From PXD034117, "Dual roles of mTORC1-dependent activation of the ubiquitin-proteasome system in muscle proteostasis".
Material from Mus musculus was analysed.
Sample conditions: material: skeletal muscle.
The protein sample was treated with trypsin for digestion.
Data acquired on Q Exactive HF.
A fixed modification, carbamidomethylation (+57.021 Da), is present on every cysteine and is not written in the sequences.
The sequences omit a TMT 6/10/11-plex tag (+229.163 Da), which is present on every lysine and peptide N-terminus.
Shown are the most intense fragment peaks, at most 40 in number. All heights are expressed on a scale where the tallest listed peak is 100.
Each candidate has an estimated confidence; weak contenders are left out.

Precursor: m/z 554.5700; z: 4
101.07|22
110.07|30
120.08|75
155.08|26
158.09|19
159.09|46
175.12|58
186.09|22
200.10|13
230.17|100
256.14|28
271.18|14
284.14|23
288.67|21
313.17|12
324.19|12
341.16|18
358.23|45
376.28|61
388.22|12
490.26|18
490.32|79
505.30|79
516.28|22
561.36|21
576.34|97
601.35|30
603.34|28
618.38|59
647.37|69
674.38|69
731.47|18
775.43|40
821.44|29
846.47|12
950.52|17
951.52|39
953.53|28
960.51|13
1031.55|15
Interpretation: QFAAQANAIGPWIQNK
ID confidence: 99%
Elemental formula: C96[13C]8H161N25[15N]2O26; Precursor error: +8.7 ppm; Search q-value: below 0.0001; Order not shown by the fragments: I9-W12
Matched peaks:
101.07  imm(Q)
120.08  imm(F)
155.08  internal GP
158.09  internal AN-CO
159.09  imm(W)
186.09  internal AN
200.10  internal AQ
230.17  tag ion
256.14  internal PW-CO
284.14  internal PW
341.16  internal GPW
358.23  b1
376.28  y1
490.32  y2
505.30  b2
576.34  b3
601.35  y3-NH3
618.38  y3
647.37  b4
731.47  y4
775.43  b5
846.47  b6
960.51  b7
1031.55  b8